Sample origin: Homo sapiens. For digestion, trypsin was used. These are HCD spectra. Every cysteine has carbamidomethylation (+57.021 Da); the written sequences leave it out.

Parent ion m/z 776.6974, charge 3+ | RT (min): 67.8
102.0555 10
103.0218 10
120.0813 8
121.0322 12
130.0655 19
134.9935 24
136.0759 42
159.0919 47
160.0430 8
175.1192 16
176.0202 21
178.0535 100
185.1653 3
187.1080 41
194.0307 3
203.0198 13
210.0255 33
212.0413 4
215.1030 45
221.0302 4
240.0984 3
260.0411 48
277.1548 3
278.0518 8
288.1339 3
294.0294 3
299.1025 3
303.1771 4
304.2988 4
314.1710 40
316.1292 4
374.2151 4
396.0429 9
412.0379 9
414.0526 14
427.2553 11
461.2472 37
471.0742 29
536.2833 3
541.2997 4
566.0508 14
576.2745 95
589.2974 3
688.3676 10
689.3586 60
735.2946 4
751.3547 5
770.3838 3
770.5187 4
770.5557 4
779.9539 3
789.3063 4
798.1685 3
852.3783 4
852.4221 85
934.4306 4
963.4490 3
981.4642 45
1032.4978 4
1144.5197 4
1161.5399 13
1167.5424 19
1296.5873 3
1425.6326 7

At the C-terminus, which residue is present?
Arginine (R).

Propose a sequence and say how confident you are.
#1 DVVINFSQEEWEYLDSAQR (0.99)

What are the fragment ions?
ion	m/z
y1+ +R	175.1192
y2+ +Q	303.1771
y3+ +A	374.2151
y4+ +S	461.2472
y5+ +D	576.2745
y6+ +L	689.3586
y7+ +Y	852.4221
y8+ +E	981.4642
y9+ +W	1167.5424
y10+ +E	1296.5873
y11+ +E	1425.6326
b2+ +DV	215.1030
b3+ +V	314.1710
b4+ +I	427.2553
b5+ +N	541.2997
b6+ +F	688.3676
b9+ +SQE	1032.4978
b10+ +E	1161.5399
y8-H2O+	963.4490
b10-NH3+	1144.5197
a2+	187.1080
internal-YL	277.1548
internal-EW-CO	288.1339
internal-EW	316.1292
immonium E	102.0555
immonium F	120.0813
immonium Y	136.0759
immonium W	159.0919

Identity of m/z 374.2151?
The ion at m/z 374.2151 is y3+, corresponding to the last 3 residues (AQR), charge 1+.

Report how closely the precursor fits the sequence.
Computed m/z 776.6975, giving -0.1 ppm error.